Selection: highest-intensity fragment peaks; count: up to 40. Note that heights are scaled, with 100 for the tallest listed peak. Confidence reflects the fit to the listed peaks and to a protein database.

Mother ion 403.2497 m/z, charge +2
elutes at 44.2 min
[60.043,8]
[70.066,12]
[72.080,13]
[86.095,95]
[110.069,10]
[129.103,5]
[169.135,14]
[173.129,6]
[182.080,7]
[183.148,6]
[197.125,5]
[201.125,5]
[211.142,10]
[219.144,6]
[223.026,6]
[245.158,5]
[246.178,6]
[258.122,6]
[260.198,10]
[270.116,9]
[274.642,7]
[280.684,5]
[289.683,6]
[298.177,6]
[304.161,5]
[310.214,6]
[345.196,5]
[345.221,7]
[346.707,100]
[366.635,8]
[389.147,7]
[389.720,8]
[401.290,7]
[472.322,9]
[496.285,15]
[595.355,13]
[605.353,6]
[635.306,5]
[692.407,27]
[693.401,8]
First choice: IPVLIHN - fair, 80%
Precursor neutral mass: 804.485 Da
Peak identities: 270.116 = y2, 496.285 = y4, 595.355 = y5, 298.177 = y5 2+, 692.407 = y6, 346.707 = y6 2+, 211.142 = b2, 310.214 = b3, 183.148 = a2, 70.066 = imm. P, 72.080 = imm. V, 86.095 = imm. L/I, 110.069 = imm. H

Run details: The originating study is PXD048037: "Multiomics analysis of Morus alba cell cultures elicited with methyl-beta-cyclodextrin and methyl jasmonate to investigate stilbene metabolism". Sample species: Morus alba. Enzyme: trypsin. Precursors were fragmented using CID; instrument: 6550 iFunnel Q-TOF LC/MS.